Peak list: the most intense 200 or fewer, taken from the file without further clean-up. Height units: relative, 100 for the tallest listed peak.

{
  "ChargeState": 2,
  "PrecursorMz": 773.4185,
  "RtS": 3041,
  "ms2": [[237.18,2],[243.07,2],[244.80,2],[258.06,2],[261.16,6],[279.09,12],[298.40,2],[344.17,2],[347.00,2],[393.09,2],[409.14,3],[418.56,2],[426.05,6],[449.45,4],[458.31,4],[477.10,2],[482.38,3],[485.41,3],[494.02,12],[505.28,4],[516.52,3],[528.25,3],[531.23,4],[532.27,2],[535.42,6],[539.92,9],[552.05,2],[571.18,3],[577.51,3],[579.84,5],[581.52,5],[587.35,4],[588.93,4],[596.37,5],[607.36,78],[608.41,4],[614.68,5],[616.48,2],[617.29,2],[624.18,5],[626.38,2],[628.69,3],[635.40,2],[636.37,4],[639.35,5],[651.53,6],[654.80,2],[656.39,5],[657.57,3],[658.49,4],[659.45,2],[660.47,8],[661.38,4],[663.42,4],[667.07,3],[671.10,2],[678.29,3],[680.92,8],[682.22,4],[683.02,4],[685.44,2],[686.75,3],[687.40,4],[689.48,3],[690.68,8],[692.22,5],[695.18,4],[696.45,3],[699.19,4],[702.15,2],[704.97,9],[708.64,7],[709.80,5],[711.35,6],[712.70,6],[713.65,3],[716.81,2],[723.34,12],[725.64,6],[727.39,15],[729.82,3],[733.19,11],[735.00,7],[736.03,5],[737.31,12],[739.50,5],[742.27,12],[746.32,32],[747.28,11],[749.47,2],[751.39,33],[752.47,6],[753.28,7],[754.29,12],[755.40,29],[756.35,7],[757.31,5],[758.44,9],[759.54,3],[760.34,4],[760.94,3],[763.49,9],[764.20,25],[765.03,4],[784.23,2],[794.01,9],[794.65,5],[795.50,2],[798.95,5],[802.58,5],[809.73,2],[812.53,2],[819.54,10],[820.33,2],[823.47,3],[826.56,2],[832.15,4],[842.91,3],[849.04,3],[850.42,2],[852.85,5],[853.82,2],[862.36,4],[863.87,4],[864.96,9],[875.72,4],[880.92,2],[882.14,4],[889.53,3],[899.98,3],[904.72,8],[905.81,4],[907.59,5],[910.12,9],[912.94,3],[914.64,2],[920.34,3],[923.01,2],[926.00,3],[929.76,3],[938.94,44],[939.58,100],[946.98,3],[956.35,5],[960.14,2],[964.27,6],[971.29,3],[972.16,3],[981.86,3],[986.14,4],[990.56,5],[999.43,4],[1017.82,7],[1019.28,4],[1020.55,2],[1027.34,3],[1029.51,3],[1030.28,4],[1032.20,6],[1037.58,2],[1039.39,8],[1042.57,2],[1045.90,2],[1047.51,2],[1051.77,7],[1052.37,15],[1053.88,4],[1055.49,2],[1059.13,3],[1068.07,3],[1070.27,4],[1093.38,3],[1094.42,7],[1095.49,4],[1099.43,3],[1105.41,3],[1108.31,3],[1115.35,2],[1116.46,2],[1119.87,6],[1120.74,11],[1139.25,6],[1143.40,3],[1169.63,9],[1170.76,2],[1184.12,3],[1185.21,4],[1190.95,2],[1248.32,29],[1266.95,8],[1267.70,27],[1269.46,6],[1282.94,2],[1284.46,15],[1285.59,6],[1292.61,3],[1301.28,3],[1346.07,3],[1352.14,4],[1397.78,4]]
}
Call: ALLPVIPSEAEFPY - probable
Formula: C75H112N14O21
Theoretical neutral mass: 1544.8126 Da
Precursor error: +6.3 ppm
Share of listed intensity explained: 26%
Bond coverage: 6 of 13
From protein: Polyribonucleotide nucleotidyltransferase (pnp, A0A136WDG9)
Position in protein: 416-429
Organism: Anaerotignum neopropionicum
Termini: one end was not made by the enzyme
Residues the ladder does not order: A1-V5, P7-S8, A10-E11, P13-Y14
Assignments: 279.09 -> y2; 607.36 -> b6; 608.41 -> b6 13C; 626.38 -> y5; 737.31 -> y6-H2O; 755.40 -> y6; 756.35 -> y6 13C; 763.49 -> a8; 764.20 -> prec-H2O²⁺; 939.58 -> y8; 1052.37 -> y9; 1120.74 -> b11; 1267.70 -> b12

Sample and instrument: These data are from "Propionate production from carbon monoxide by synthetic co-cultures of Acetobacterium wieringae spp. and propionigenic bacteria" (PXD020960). Species listed for the study: Acetobacterium wieringae and Anaerotignum neopropionicum DSM 3847. Experimental condition: strain: Acetobacterium wieringae strain JM + Anaerotignum neopropionicum DSM 3847; material: cell pellet; treatment: carbon monoxide with 20 mM acetate; medium: basal medium with 1 mM formate, 0.1 g/L yeast extract, 20 mM acetate, CO/N2/CO2 (50:30:20) headspace; time: day 4; extract: SDS lysate, in-gel trypsin digest; fraction: gel slice 1. The digesting enzyme was trypsin. Mass spectrometer: LTQ Orbitrap. Fragmentation method: CID. The fragment scans are low resolution (about ±0.5 m/z).